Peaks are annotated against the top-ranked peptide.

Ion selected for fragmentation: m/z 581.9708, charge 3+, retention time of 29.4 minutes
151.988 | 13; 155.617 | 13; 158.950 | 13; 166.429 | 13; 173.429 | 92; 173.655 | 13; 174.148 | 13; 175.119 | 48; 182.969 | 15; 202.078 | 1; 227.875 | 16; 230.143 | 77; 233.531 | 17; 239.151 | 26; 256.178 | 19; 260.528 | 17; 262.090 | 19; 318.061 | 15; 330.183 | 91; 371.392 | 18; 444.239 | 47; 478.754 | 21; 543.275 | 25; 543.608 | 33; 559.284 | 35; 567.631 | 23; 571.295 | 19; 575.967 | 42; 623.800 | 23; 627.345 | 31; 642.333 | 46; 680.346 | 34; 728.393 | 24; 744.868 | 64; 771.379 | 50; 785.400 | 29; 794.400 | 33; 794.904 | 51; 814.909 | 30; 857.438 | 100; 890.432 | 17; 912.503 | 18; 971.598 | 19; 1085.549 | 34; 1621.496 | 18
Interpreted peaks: 175.119: y1+, 230.143: y3++, 330.183: y5++, 444.239: y7++, 559.284: y9++, 623.800: y10++, 680.346: y11++, 744.868: y12++, 256.178: b2+, 627.345: b5+, 728.393: b6+, 857.438: b7+, 478.754: b8++, 1085.549: b9+, 543.275: b9++, 785.400: b13++, 571.295: y4-NH3+, 642.333: y5-NH3+, 771.379: y6-NH3+, 239.151: b2-NH3+, 575.967: parent-H2O+++
Candidates, best first:
#1 VRELETEVEAEQRR - near certain, 99%
Elemental formula: C71H122N24O27; Calculated monoisotopic mass: 1742.8911 Da; Share of listed intensity explained: 63%; Bonds covered: 10 of 13; Residues the ladder does not order: V1-R2, A10-E11, Q12-R13

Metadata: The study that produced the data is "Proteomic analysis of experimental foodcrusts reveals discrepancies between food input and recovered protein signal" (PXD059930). Cleaved with trypsin. MS/MS on Orbitrap Fusion, fragmentation by HCD.